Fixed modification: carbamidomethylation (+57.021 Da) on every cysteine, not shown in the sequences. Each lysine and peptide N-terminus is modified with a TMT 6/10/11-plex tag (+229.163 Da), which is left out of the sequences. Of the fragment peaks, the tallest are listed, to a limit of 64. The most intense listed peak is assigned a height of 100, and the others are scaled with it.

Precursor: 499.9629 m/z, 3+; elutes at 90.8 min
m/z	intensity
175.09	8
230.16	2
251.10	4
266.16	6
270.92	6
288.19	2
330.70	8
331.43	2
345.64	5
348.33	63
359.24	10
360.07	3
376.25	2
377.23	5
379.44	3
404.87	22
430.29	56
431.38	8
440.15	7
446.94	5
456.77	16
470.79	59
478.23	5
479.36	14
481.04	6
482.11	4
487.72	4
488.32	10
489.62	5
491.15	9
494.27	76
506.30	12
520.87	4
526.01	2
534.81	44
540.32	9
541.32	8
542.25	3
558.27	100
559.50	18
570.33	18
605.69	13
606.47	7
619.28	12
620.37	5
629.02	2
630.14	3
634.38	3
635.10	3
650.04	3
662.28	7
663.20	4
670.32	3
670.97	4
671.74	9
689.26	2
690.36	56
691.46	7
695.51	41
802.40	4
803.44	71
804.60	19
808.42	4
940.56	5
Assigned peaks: 175.09 (y1) | 288.19 (y2) | 348.33 (y6++) | 359.24 (y3) | 360.07 (y3 M+1) | 377.23 (b1) | 404.87 (y7++) | 430.29 (y4) | 431.38 (y4 M+1) | 440.15 (y8++) | 470.79 (b6++) | 478.23 (a2) | 488.32 (b2-H2O or y9-NH3++) | 494.27 (p-H2O+++) | 506.30 (b2) | 534.81 (b7++) | 558.27 (y5) | 570.33 (b8++) | 605.69 (b9++) | 619.28 (b3) | 620.37 (b3 M+1) | 690.36 (b4) | 691.46 (b4 M+1) | 695.51 (y6) | 803.44 (b5) | 804.60 (b5 M+1) | 808.42 (y7) | 940.56 (b6)
Putative peptide: FELALHQAALR
Confidence: 0.99
Alternatives: nothing close
Chemical formula: C66[13C]4H113N18[15N]O17; Monoisotopic mass: 1496.8666 Da; Precursor error: +0.2 ppm; Share of listed intensity explained: 79%; Protein: Sister chromatid cohesion protein PDS5 B-B (PAPYR_274, A0ABQ8UVB2); Position in protein: 1092-1102; Organism: Paratrimastix pyriformis

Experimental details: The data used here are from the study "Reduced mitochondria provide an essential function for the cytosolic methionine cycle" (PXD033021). The sample originates from Paratrimastix pyriformis. Protease used: trypsin. Spectra were recorded on Orbitrap Fusion using CID fragmentation. Low-resolution MS/MS; allow 0.5 m/z on fragment masses.